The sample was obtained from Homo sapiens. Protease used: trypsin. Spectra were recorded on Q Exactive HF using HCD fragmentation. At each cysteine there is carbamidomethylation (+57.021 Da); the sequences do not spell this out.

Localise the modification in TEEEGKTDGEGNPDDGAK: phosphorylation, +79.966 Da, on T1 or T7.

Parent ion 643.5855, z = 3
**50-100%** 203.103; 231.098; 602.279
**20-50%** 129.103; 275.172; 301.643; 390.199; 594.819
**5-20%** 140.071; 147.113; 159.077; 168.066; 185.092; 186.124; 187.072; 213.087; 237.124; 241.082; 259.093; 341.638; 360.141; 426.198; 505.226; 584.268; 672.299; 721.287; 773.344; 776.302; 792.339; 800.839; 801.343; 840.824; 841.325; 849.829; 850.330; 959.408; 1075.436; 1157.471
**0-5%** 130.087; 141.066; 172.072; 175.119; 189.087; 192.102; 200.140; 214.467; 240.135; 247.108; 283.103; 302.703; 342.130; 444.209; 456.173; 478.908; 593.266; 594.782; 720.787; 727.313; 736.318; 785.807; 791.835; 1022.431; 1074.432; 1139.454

Fits T7, not T1: b2 at 231.098, b3 at 360.141 and y16++ at 849.829. The position is T7, as in TEEEGKT(+79.97)DGEGNPDDGAK.

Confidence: secure
Assigned peaks:
| m/z | ion |
|---|---|
| 129.10 | y1-H2O |
| 130.09 | y1-NH3 |
| 147.11 | y1 |
| 159.08 | int EG-CO |
| 172.07 | int GN |
| 186.12 | int GK |
| 187.07 | int EG |
| 200.14 | y2-H2O |
| 203.10 | a2 |
| 213.09 | b2-H2O |
| 231.10 | b2 |
| 241.08 | int EE-H2O |
| 259.09 | int EE |
| 275.17 | y3 |
| 301.64 | y6++ |
| 342.13 | b3-H2O |
| 360.14 | b3 |
| 390.20 | y4 |
| 444.21 | int EEGK |
| 456.17 | int PDDGA |
| 505.23 | y5 |
| 584.27 | y6-H2O |
| 602.28 | y6 |
| 720.79 | y14++ |
| 721.29 | b14-H3PO4++ |
| 736.32 | y15-H3PO4++ |
| 773.34 | y8 |
| 776.30 | y15-H2O++ |
| 800.84 | y16-H3PO4++ |
| 801.34 | y16-H3PO4++ iso1 |
| 840.82 | y16-H2O++ |
| 841.33 | y16-H2O++ iso1 |
| 849.83 | y16++ |
| 850.33 | y16++ iso1 |
| 959.41 | y10 |
| 1074.43 | y11 |
| 1075.44 | y11 iso1 |
| 1157.47 | y12-H3PO4 |